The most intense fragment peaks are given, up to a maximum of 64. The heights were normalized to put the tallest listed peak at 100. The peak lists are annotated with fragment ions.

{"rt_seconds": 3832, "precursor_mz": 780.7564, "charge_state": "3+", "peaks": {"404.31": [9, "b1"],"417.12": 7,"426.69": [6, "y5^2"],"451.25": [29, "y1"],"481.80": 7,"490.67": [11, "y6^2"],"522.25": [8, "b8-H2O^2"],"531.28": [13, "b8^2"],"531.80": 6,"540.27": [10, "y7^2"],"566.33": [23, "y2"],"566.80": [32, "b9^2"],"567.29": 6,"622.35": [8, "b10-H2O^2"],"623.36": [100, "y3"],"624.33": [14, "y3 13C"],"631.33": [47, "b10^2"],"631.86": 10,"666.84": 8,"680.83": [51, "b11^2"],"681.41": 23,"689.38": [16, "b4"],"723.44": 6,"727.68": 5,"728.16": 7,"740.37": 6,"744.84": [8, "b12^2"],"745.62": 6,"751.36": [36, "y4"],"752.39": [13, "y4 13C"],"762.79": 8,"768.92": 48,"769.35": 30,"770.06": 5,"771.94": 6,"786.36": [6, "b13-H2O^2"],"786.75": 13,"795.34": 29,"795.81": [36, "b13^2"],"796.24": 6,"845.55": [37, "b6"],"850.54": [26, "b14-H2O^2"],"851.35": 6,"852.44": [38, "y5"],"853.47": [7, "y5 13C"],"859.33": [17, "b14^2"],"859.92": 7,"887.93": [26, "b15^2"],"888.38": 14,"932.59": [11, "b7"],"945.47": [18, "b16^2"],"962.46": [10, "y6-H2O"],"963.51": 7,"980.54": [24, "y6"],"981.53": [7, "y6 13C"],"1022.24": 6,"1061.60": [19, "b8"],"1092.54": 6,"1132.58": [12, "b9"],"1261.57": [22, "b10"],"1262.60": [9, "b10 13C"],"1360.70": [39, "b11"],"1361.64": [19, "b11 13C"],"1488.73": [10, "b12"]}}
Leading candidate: (+304.21)-VN(+0.98)GLGVSEAEVQTQGDK(+304.21) [good, 95%]
Modified residues: a TMTpro tag on the N-terminus, deamidation on N2 and a TMTpro tag on K17
Monoisotopic mass: 2339.2466 Da
Precursor error: +0.3 ppm
Explained intensity: 74%
From protein: Protein translocase subunit SecD (secD, A0A291Q484)
Position in protein: 91-107

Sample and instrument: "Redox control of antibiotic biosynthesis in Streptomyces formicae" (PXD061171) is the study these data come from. Species: Streptomyces formicae. Biomass from SFM agar (5 days, cellophane) lysed in SDS, chloroform/methanol precipitation, trypsin digestion in SDC, TMT16plex labelling, pooled, high-pH reversed-phase fractionation, LC-MS/MS on Orbitrap Eclipse. The sample: material: whole-cell biomass; medium: SFM agar; time: 5 days growth. enzyme=trypsin. For these measurements the instrument was Orbitrap Eclipse and fragmentation was done by CID. Fragment tolerance: 0.5 m/z.